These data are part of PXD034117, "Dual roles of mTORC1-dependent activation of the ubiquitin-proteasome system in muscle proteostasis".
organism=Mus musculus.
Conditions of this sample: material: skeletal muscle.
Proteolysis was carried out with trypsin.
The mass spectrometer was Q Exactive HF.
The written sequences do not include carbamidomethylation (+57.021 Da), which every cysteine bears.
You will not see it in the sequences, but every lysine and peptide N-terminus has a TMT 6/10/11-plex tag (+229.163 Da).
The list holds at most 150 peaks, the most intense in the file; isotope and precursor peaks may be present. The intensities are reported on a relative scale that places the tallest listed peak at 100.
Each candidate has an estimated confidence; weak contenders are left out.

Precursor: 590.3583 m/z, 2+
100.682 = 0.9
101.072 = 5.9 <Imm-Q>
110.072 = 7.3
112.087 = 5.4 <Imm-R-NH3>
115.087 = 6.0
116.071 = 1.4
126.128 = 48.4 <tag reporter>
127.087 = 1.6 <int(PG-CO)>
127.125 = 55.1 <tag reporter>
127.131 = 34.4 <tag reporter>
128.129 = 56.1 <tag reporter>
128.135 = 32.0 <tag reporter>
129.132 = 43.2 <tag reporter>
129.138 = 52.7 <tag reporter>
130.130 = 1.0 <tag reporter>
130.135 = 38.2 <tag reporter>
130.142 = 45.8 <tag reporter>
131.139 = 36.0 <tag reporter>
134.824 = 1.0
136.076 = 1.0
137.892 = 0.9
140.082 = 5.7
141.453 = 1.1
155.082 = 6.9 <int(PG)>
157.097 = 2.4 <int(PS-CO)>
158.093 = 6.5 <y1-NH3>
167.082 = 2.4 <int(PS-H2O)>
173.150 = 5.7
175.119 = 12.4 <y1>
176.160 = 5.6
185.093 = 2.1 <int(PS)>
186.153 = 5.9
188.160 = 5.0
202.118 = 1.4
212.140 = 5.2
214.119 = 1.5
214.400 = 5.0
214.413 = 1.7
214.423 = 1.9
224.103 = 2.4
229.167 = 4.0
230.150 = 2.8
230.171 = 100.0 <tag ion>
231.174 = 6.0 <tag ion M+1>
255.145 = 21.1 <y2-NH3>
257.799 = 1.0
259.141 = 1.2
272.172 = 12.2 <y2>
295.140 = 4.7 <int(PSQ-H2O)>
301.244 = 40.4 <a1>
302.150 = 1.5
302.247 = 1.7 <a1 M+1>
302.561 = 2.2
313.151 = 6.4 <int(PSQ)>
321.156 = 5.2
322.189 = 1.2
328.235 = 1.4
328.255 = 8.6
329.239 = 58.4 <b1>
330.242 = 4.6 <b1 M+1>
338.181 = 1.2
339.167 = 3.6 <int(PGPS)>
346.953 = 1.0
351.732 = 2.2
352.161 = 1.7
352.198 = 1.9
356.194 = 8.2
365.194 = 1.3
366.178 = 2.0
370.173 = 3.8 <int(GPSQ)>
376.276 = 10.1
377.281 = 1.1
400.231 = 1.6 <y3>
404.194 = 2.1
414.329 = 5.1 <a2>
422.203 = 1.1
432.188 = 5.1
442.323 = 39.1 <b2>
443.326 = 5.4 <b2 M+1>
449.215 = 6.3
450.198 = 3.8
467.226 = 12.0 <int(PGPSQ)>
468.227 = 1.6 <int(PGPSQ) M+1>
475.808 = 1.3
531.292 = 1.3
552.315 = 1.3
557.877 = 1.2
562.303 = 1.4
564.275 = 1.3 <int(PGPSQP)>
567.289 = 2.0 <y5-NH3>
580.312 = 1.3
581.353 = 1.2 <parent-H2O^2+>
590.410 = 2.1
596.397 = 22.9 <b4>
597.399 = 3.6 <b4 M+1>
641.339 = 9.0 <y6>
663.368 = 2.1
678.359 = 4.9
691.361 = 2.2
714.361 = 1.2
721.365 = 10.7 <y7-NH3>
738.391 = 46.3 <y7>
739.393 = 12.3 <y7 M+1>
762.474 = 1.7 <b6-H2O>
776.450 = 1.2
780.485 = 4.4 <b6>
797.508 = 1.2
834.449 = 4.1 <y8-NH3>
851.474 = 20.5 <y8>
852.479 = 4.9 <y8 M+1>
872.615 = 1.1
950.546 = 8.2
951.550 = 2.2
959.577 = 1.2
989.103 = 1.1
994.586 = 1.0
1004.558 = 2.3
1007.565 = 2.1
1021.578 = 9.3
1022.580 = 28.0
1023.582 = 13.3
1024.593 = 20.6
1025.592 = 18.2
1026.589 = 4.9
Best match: VLPGPSQPR
Posterior probability: 99%
Close rivals: n/a
Modified residues: only the fixed ones; Chemical formula: C50[13C]4H91N14[15N]O14; Theoretical neutral mass: 1178.6974 Da; Precursor error: +3.9 ppm; Intensity explained: 77%; Cleavages seen: 7 of 8; Protein's organism: Mus musculus